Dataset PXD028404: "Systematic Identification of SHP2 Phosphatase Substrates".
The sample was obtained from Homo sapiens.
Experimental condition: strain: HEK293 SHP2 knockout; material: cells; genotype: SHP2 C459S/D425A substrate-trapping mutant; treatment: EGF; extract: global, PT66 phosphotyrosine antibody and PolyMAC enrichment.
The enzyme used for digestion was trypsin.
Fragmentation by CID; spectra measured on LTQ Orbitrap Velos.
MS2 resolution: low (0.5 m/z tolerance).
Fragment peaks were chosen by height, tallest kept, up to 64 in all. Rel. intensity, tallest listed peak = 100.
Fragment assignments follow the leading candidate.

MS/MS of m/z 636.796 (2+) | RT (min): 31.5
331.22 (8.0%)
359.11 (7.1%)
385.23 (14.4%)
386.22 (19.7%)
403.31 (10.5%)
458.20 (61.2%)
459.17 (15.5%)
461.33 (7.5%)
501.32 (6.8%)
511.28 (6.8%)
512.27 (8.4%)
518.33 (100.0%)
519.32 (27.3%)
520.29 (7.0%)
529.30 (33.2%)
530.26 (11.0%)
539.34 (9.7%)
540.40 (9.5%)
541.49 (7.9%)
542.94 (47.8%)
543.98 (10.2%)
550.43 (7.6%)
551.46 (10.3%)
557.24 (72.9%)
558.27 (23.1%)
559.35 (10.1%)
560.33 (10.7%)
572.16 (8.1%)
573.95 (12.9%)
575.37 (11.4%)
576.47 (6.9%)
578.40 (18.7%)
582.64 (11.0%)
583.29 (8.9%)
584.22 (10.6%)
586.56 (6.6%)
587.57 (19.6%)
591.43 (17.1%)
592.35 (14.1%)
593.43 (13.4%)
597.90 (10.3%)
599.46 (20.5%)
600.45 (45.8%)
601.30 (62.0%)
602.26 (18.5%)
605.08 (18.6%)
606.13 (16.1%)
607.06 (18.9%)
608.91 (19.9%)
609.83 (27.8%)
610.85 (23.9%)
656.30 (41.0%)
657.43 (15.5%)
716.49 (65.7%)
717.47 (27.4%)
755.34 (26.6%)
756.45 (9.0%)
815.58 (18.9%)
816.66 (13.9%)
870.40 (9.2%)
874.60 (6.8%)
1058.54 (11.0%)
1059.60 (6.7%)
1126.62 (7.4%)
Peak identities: 403.31 y3 +QQK | 518.33 y4 +D | 716.49 y6 +VV | 815.58 y7 +V | 1058.54 y8 +Y(ph) | 587.57 y9(2+) +D | 458.20 b3 +VDY(ph) | 557.24 b4 +V | 656.30 b5 +V | 755.34 b6 +V | 870.40 b7 +D | 1126.62 b9 +QQ | 385.23 y3-H2O | 386.22 y3-NH3 | 501.32 y4-NH3 | 539.34 b4-H2O | 529.30 a4 | 459.17 b3 iso1 | 519.32 y4 iso1 | 558.27 b4 iso1 | 657.43 b5 iso1 | 717.47 y6 iso1 | 756.45 b6 iso1 | 1059.60 y8 iso1
Peptide call: VDY(ph)VVVDQQK
Posterior probability: 0.99
Also possible: none found
Theoretical neutral mass: 1271.5799 Da; Bonds covered: 8 of 9; Protein match: GRB2-associated-binding protein 1 (GAB1, Q13480); Protein positions: 657-666; Taxon: Homo sapiens; Measured neutral mass: 1271.577 Da